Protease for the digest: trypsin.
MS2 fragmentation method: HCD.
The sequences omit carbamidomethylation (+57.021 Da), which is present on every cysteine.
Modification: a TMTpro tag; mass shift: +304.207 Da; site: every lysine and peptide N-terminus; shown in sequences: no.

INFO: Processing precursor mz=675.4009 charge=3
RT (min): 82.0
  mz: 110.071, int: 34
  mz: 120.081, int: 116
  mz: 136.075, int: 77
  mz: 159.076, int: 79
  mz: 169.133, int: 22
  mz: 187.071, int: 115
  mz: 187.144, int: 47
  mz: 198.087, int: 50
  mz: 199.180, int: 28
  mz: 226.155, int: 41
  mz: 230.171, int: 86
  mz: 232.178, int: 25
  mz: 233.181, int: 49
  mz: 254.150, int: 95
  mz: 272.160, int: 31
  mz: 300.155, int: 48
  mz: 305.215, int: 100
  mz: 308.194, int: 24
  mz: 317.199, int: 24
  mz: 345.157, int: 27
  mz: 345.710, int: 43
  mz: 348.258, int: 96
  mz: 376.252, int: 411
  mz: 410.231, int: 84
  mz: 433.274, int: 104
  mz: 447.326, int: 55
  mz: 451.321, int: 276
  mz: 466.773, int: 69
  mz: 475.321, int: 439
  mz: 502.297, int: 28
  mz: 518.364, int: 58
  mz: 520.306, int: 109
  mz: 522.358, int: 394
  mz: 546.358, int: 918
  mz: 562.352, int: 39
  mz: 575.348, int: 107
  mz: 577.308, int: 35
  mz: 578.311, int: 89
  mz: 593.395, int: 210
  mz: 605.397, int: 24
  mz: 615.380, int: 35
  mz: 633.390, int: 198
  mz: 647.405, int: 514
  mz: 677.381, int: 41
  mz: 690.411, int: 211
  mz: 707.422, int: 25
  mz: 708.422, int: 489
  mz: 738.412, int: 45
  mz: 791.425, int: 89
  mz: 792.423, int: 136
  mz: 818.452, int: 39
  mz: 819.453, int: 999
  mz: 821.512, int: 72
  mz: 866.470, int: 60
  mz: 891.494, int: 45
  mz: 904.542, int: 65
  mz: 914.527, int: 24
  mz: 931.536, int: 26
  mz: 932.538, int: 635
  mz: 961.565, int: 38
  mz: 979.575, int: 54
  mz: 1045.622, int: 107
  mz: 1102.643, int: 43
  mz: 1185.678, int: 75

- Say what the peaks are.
  159.076: int GT; 187.071: int GE; 254.150: int IGT-H2O; 272.160: int IGT; 300.155: int LGE; 305.215: whole tag; 433.274: b1; 451.321: y1; 502.297: b2-H2O; 520.306: b2; 522.358: y2; 593.395: y3; 605.397: a3; 615.380: b3-H2O; 633.390: b3; 690.411: b4; 708.422: y4; 819.453: b5; 821.512: y5; 904.542: y6-H2O; 914.527: b6-H2O; 932.538: b6; 961.565: y7-H2O; 979.575: y7; 1045.622: b7; 1102.643: b8; 1185.678: b9-H2O

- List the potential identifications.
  {"QSLGELIGTLN[+0.9840]AAK": 0.99}

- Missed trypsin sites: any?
  Zero.

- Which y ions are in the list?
  y1, y2, y3, y4, y5 and y7.

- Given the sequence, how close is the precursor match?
  The expected m/z is 675.4010, making the error -0.1 ppm.